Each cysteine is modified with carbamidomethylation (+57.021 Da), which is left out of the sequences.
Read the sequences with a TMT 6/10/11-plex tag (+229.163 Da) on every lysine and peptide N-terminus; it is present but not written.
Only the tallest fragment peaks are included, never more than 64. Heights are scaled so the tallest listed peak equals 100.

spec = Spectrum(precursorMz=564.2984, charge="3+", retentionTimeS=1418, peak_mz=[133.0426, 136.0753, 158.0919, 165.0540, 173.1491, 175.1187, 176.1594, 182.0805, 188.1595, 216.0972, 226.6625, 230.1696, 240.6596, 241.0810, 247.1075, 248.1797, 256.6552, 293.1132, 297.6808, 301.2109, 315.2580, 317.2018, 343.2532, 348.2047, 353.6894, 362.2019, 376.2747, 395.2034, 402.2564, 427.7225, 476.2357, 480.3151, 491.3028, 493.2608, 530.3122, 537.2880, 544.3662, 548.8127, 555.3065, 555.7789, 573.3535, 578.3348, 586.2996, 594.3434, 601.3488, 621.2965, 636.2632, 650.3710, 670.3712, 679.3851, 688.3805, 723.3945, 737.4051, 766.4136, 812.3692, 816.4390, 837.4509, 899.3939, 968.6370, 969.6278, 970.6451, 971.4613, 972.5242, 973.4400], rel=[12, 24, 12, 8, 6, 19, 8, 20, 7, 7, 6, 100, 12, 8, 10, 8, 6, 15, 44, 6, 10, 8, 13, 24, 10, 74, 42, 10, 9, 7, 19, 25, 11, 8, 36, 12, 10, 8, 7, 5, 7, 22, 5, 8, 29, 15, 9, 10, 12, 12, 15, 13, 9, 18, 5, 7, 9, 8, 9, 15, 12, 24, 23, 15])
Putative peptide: IHNEMASTSDK [confident]
Molecular formula: C65[13C]8H121N17[15N]2O24S
Calculated mass: 1689.8762 Da
Error: -1.7 ppm
Residues the ladder does not order: none
Interpreted peaks: [(230.1696, "cleaved tag"), (240.6596, "b2^2+"), (297.6808, "b3^2+"), (315.2580, "a1"), (343.2532, "b1"), (353.6894, "b4-NH3^2+"), (362.2019, "b4^2+"), (376.2747, "y1"), (427.7225, "b5^2+"), (476.2357, "y7-NH3^2+"), (480.3151, "b2"), (491.3028, "y2"), (578.3348, "y3"), (679.3851, "y4"), (723.3945, "b4"), (766.4136, "y5"), (837.4509, "y6")]

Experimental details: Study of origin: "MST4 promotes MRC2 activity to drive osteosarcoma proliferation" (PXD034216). Organism of origin: Homo sapiens. The sample: strain: SaOS-2; material: osteosarcoma cells; tmt mix: MST4 overexpression and empty vector control, three replicates each. Enzyme: trypsin. Acquired on Orbitrap Fusion with HCD.